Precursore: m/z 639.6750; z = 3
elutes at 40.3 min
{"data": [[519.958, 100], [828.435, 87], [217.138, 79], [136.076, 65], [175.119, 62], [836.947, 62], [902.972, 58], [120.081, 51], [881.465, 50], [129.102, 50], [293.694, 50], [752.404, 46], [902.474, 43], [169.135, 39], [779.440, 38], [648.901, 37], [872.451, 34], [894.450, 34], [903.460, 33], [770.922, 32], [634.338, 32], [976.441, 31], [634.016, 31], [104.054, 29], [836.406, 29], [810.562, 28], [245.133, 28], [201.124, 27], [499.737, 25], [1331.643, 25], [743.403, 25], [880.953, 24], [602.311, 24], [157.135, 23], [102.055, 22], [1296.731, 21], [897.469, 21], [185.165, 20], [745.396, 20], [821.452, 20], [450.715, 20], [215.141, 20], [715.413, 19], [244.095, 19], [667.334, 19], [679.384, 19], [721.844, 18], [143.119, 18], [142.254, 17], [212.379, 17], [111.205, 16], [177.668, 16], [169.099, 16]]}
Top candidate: LMDEAERMILELAARR
Certainty: 0.99
Mods: none
Chemical formula: C80H141N25O25S2
Calculated monoisotopic mass: 1915.9972 Da
Error: +3.1 ppm
Matched intensity: 44%
Cleavages seen: 8 of 15
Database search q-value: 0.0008
Precursor neutral mass: 1916.003 Da
Order not shown by the fragments: E4-A5, E6-M8, L12-R15
Identified fragments: imm E at 102.06; imm M at 104.05; y1 at 175.12; a2 at 217.14; b2 at 245.13; y5++ at 293.69; y13+++ at 519.96; y11++ at 679.38; y6 at 715.41; y13-NH3++ at 770.92; y13++ at 779.44; y14-NH3++ at 828.44; y14++ at 836.95; y15++ at 902.47; y15++ 13C at 902.97; b8 at 976.44; b11 at 1331.64

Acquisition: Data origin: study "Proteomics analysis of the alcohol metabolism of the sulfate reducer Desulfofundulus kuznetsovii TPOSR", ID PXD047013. organism=Desulfofundulus sp. TPOSR. Conditions of this sample: strain: TPOSR (DSM 110707); genome: GCF_011393055.1; material: cells; treatment: lactate (20 mM) as electron donor; time: mid-exponential phase. Proteolysis: trypsin. Instrument: Orbitrap Exploris 480, HCD.